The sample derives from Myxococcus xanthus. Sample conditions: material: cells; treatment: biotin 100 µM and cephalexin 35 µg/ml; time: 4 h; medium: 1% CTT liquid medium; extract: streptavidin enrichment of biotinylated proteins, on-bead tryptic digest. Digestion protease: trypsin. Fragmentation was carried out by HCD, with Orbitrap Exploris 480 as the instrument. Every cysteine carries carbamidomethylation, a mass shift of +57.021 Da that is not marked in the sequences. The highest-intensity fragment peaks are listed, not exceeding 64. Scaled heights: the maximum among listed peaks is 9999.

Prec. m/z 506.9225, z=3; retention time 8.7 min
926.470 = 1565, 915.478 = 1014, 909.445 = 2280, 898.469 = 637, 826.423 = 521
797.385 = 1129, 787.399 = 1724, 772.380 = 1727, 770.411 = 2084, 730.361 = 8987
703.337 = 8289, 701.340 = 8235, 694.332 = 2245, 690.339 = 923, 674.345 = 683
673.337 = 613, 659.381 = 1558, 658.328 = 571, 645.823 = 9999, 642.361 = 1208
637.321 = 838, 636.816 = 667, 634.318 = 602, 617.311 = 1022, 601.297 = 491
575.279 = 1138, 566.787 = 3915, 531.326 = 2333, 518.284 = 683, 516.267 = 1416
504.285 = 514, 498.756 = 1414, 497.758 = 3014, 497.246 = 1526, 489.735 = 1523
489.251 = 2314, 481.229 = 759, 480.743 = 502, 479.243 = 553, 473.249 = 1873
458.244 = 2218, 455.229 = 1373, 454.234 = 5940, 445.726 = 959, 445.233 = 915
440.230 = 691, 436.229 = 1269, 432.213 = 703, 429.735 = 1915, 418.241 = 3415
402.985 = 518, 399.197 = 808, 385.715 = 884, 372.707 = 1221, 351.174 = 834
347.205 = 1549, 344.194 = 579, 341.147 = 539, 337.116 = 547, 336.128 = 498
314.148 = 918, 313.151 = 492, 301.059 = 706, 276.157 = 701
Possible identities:
  LDGTTANRGEVTER (secure, 99%)
Modifications: none
Precursor error: +1.5 ppm
Explained intensity: 26%
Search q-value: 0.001
Measured neutral mass: 1517.746 Da
Order taken from the database: N7-R8, G9-R14
Identified fragments: 690.339 (y6), 480.743 (y8 2+), 516.267 (y9 2+), 566.787 (y10 2+), 617.311 (y11 2+), 645.823 (y12 2+), 703.337 (y13 2+), 636.816 (y12-H2O 2+), 694.332 (y13-H2O 2+), 637.321 (y12-H2O 2+ M+1)
Another precursor seems to contribute: GGQAPMPSNR [z=2] - 314.148 (b4), 473.249 (y4), 701.340 (y6), 772.380 (y7)